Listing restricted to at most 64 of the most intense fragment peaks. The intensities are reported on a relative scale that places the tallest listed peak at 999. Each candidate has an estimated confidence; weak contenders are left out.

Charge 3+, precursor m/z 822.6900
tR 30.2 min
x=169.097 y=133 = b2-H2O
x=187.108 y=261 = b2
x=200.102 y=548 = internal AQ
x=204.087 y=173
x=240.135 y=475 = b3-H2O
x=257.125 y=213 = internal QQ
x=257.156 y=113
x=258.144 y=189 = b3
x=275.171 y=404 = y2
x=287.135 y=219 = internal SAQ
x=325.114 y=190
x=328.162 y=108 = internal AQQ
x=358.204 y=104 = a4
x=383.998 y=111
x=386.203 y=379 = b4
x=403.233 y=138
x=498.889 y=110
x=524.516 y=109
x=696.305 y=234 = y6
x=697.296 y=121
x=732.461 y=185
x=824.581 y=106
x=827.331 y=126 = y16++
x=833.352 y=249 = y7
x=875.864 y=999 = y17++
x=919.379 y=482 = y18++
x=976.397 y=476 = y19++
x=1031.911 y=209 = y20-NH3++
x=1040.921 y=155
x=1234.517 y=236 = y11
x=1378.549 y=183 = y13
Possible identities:
  VSAQQNSPSSTGSGNTEHSC(cam)SSQK selected as M+1 (confidence 0.45)
  VSAQQ(deam)NSPSSTGSGNTEHSC(cam)SSQK (confidence 0.35)
  VSAQQN(deam)SPSSTGSGNTEHSC(cam)SSQK (confidence 0.10)
Protein: Serine/threonine-protein kinase tousled-like 2 (TLK2, Q86UE8)

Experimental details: Biological source: Homo sapiens. The sample: strain: OVISE; material: cultured cells; genotype: ARID1A mutant with tet-inducible wild-type ARID1A; treatment: vehicle (DMSO); time: 96 h; medium: RPMI 1640 with 10% fetal calf serum. Peptides were fragmented with HCD.